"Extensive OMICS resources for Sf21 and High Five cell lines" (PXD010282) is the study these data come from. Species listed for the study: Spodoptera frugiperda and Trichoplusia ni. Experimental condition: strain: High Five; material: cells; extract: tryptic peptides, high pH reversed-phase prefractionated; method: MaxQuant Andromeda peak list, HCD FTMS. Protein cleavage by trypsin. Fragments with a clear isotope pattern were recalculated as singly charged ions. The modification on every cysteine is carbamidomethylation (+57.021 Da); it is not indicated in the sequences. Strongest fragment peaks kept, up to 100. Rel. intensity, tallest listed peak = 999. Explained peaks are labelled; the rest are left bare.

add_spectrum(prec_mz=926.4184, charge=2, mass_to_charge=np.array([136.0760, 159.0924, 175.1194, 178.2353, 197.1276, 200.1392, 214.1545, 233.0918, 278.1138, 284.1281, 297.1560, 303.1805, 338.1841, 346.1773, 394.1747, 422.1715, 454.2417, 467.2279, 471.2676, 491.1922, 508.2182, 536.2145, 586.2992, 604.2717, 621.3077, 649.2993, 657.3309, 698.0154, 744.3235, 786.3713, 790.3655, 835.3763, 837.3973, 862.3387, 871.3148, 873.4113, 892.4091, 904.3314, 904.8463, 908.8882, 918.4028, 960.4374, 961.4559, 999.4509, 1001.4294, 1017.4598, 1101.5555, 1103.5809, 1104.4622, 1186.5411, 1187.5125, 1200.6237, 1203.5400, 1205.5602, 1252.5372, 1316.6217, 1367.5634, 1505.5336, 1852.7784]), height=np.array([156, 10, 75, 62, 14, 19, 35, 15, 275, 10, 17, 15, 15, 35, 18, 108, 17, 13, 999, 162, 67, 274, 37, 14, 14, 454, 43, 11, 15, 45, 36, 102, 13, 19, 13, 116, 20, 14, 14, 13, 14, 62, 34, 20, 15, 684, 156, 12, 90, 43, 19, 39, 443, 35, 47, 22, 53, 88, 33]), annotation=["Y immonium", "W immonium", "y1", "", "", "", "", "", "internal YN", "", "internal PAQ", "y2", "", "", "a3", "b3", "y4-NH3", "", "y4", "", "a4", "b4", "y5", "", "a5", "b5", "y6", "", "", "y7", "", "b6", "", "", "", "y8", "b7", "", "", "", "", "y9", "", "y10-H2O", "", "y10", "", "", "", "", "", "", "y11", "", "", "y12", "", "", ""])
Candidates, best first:
* [-17.0265]-QFYNLWGSSEADPAQR, probability 0.99
Chemical formula: C83H114N22O27; Cleavages seen: 12 of 15; Protein: Ribosome biogenesis protein BOP1 homolog (LOC113506586, A0A7E5WWI9); Position in protein: 351-366; Species: Trichoplusia ni; Residues whose order the peaks leave open: Q1-Y3, P13-A14